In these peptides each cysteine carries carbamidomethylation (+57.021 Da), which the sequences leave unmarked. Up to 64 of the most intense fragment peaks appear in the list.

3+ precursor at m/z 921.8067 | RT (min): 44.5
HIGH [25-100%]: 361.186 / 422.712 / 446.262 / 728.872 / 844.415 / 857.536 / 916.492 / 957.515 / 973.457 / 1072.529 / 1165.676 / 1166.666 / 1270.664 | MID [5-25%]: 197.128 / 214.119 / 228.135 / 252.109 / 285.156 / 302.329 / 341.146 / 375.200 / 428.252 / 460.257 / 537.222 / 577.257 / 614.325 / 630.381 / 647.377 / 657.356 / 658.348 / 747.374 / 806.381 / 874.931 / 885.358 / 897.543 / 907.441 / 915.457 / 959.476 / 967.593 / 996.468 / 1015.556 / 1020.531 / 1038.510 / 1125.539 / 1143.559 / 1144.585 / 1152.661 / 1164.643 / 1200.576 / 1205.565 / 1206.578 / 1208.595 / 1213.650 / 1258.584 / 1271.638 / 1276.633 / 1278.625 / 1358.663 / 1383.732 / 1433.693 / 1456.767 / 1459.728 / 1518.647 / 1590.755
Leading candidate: VKELEALLAGGAPAGDAGAVEPGLSDAER
Certainty: very likely, 90%
Modifications: none
Molecular formula: C118H195N33O43
Monoisotopic mass: 2762.4087 Da
Bond coverage: 11 of 28
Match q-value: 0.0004
Precursor neutral mass: 2762.398 Da
Order taken from the database: V1-A9, G10-A12, P13-D16, G23-L24, S25-D26, A27-R29
Ions assigned: {"375.20": "y3", "577.26": "y5", "747.37": "y7", "844.42": "y8", "422.71": "y8++", "973.46": "y9", "1072.53": "y10", "1143.56": "y11", "1200.58": "y12", "1271.64": "y13", "806.38": "y17++", "967.59": "b9", "1152.66": "b12", "1125.54": "y11-H2O", "1038.51": "y23-H2O++", "228.14": "int GAV", "341.15": "int PAGD"}

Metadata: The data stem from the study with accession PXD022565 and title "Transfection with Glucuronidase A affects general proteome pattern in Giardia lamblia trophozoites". The sample is from Giardia duodenalis assemblage B. Recorded for this sample: strain: WBC6; material: trophozoites; genotype: wild type (untransfected); medium: modified TYI-S-33. Digestion: trypsin. Measured on Q Exactive HF (HCD).